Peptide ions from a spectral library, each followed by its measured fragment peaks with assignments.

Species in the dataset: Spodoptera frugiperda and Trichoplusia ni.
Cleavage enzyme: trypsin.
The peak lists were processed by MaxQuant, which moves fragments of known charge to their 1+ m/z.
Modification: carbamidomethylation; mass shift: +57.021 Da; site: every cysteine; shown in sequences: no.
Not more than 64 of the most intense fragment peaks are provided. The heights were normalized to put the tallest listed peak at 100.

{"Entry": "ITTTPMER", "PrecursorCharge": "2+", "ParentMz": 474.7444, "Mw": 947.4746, "masses": [130.0865, 142.1230, 152.1068, 157.0971, 169.1337, 175.1075, 175.1213, 185.0924, 187.1444, 197.1287, 203.1034, 215.1393, 229.1008, 240.1352, 266.6311, 267.1288, 280.1649, 286.1379, 298.1759, 308.1506, 317.1559, 358.1444, 391.1908, 399.2240, 435.2035, 448.2205, 472.2223, 515.2294, 532.2551, 589.2773, 615.2859, 633.3028, 672.3127, 690.3259, 698.3321, 699.3232, 716.3436, 717.3314, 734.3508, 773.3596, 791.3719, 799.3772, 817.3846, 835.3985, 845.3820, 912.4625], "heights": [1, 10, 2, 2, 2, 2, 8, 6, 27, 8, 3, 14, 1, 3, 9, 4, 2, 3, 5, 3, 1, 2, 1, 2, 2, 1, 1, 11, 60, 4, 2, 22, 6, 7, 7, 1, 2, 1, 100, 3, 4, 33, 3, 65, 4, 2], "ion": ["", "", "", "", "", "TT-CO internal", "y1+", "TT-H2O internal", "a2+", "b2-H2O+", "TT internal", "b2+", "PM internal", "", "y4++", "", "", "", "b3-H2O+", "y5-H2O++", "y5++", "PME internal", "", "b4-H2O+", "y3+", "", "", "y4-NH3+", "y4+", "", "", "y5+", "", "", "", "", "y6-H2O+", "y6-NH3+", "y6+", "", "", "", "y7-H2O+", "y7+", "", ""]}
Estimated probability: 0.99

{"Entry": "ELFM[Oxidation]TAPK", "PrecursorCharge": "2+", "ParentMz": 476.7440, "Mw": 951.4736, "masses": [120.0811, 129.0659, 129.1028, 130.0863, 136.0759, 141.0664, 147.1131, 150.6042, 157.1338, 169.0975, 170.1180, 175.1192, 185.0923, 197.1288, 214.0863, 215.1391, 220.3907, 225.1236, 226.1547, 231.0804, 231.1115, 233.1650, 243.1342, 244.1658, 249.0910, 249.1242, 295.1101, 302.1191, 314.6759, 315.2036, 320.1274, 323.0319, 330.1134, 332.1639, 344.1973, 346.6767, 372.1921, 378.1468, 396.1607, 398.2401, 416.2512, 420.7226, 423.1704, 426.7336, 427.2365, 435.7406, 449.1851, 467.1995, 499.2872, 519.2277, 545.2738, 563.2863, 567.2755, 576.2537, 602.2668, 604.3059, 628.3397, 646.3561, 673.3083, 692.3405, 703.3750, 710.3547, 823.4446, 830.9517], "heights": [68, 4, 11, 5, 1, 2, 18, 1, 2, 1, 1, 1, 2, 46, 14, 58, 1, 10, 11, 6, 1, 2, 9, 98, 7, 8, 10, 1, 2, 22, 2, 1, 1, 2, 6, 5, 21, 10, 5, 11, 45, 2, 2, 2, 2, 7, 8, 6, 22, 8, 5, 54, 1, 2, 15, 2, 1, 64, 2, 2, 7, 100, 2, 1], "ion": ["immonium F", "", "y1-H2O+", "y1-NH3+", "", "", "y1+", "", "", "AP internal", "", "", "", "", "", "a2+", "", "b2-H2O+", "y2-H2O+", "M[Oxidation]T-H2O internal", "", "", "b2+", "y2+", "M[Oxidation]T internal", "", "FM[Oxidation] internal", "M[Oxidation]TA-H2O internal", "", "y3+", "M[Oxidation]TA internal", "", "", "", "", "y6-H2O++", "b3-H2O+", "FM[Oxidation]T-H2O internal", "FM[Oxidation]T internal", "y4-H2O+", "y4+", "", "", "", "", "", "", "FM[Oxidation]TA internal", "y5-CH4SO+", "b4-H2O+", "y5-H2O+", "y5+", "", "", "", "", "", "y6-CH4SO+", "", "y6-H2O+", "", "y6+", "y7+", ""]}
Estimated probability: 0.99

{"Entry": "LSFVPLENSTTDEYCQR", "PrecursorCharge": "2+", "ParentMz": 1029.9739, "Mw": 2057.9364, "masses": [120.0810, 183.1495, 191.0818, 201.1235, 211.1442, 219.1486, 270.1064, 285.1631, 288.1194, 303.1763, 330.1817, 340.1847, 348.1923, 359.1552, 364.1659, 419.2661, 430.2261, 458.2244, 463.2085, 524.1965, 571.3029, 595.2391, 626.2734, 668.3830, 755.3198, 869.4315, 870.3463, 971.3927, 1020.4094, 1022.4550, 1072.4401, 1159.4705, 1273.5099, 1375.5875, 1402.5560, 1472.6018, 1489.6310, 1515.6359, 1516.6145, 1595.6809, 1602.7280, 1612.6915, 1875.4365, 2059.9375], "heights": [16, 5, 1, 1, 5, 3, 1, 1, 5, 2, 23, 3, 7, 8, 2, 2, 2, 6, 2, 2, 1, 1, 5, 1, 9, 1, 2, 2, 1, 2, 6, 8, 17, 4, 13, 1, 17, 4, 3, 5, 9, 100, 1, 22], "ion": ["immonium F", "PL-CO internal", "", "b2+", "PL internal", "", "", "", "", "y2+", "b3-H2O+", "PLE internal", "b3+", "", "", "", "", "", "y3+", "", "", "", "y4+", "", "y5+", "", "y6+", "y7+", "", "", "y8+", "y9+", "y10+", "", "y11+", "", "", "y12+", "", "y13-NH3+", "", "y13+", "", ""]}
Estimated probability: 0.99

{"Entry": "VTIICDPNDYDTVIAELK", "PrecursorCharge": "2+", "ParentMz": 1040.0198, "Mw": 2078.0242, "masses": [133.0430, 147.1125, 178.2357, 183.1137, 199.1808, 201.1230, 215.1390, 260.1976, 276.0651, 296.1975, 303.3502, 314.2079, 327.1309, 371.2302, 389.1507, 399.3003, 425.5311, 427.2960, 460.2785, 573.3611, 605.2209, 662.2542, 689.3503, 720.2487, 773.4758, 787.3150, 805.3213, 918.4204, 1051.5656, 1052.5894, 1080.4066, 1377.6904, 1379.7169, 1393.5090, 1492.7133, 1652.7267, 1653.7522, 1654.7253, 1759.9685, 1989.5461], "heights": [3, 3, 10, 13, 11, 12, 5, 5, 7, 73, 3, 13, 5, 3, 11, 5, 3, 6, 14, 20, 13, 4, 12, 4, 7, 5, 5, 5, 5, 5, 5, 100, 5, 4, 26, 11, 18, 6, 4, 13], "ion": ["immonium C(cam)", "y1+", "", "b2-H2O+", "", "b2+", "TI internal", "y2+", "CD internal", "b3-H2O+", "", "b3+", "DPN internal", "y3-H2O+", "ICD internal", "", "", "b4+", "y4+", "y5+", "PNDYD internal", "", "y12++", "", "y7+", "", "", "", "y9+", "", "", "y12+", "", "", "y13+", "y14+", "", "", "", ""]}
Estimated probability: 0.99